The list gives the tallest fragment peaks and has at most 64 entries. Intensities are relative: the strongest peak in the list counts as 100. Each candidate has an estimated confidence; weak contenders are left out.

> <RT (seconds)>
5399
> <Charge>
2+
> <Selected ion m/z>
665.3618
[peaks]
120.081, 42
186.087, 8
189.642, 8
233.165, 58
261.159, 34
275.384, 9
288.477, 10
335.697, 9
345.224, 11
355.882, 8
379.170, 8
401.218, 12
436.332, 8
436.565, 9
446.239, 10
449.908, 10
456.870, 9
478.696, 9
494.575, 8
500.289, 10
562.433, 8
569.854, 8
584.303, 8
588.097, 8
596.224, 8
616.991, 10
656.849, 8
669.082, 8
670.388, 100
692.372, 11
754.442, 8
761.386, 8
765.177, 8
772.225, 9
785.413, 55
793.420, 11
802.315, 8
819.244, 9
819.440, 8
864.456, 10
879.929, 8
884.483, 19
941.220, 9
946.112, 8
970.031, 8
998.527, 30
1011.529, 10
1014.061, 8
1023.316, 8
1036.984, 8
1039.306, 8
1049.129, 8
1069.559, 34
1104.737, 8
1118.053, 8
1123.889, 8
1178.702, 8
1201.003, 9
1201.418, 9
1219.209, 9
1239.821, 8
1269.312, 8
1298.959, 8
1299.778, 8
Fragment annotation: 345.22 [y3]; 670.39 [y6]; 335.70 [y6(2+)]; 785.41 [y7]; 884.48 [y8]; 998.53 [y9]; 1069.56 [y10]; 261.16 [b2]; 446.24 [b4]; 233.17 [a2]; 656.85 [p-NH3(2+)]; 186.09 [int. AN]; 120.08 [imm F]
Best match: FLANVDPIDVAR - near certain
Theoretical neutral mass: 1328.7089 Da
Precursor mass error: +0.1 ppm
Explained intensity: 49%
Bonds covered: 6 of 11
Protein's organism: Chlamydomonas reinhardtii
Measured neutral mass: 1328.709 Da

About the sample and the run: organism=Chlamydomonas reinhardtii. Experimental condition: material: soluble secretome of mating gametes; extract: SDS-PAGE gel slice, tryptic digest. Cleavage enzyme: trypsin. Note that the instrument was Orbitrap Fusion.